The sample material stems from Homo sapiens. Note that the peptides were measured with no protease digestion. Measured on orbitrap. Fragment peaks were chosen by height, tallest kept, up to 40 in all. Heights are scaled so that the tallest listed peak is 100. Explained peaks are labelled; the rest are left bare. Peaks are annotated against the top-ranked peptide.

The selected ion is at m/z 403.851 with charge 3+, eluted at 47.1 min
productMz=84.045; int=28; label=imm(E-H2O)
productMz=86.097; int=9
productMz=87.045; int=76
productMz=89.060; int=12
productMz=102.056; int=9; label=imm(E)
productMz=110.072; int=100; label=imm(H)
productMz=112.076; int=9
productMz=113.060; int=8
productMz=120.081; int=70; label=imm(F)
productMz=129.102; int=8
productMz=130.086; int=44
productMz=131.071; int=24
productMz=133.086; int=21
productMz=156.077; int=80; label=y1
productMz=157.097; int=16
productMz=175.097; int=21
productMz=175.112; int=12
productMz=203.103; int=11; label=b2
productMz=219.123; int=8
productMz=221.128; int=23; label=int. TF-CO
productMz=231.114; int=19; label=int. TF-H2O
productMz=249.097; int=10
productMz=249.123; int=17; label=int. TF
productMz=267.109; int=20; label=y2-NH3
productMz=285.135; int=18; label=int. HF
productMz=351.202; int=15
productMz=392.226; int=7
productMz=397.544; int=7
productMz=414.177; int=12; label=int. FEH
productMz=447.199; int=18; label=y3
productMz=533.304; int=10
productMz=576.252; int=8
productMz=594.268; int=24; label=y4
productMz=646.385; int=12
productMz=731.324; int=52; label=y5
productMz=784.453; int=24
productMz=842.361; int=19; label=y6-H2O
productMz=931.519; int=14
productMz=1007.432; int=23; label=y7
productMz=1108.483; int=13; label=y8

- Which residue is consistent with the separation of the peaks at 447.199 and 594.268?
  Gap: 147.069 | Match: phenylalanine (F) | Residue mass: 147.068

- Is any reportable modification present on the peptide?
  No modifications to list.

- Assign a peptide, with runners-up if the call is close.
  TTFEHFYQH, 99%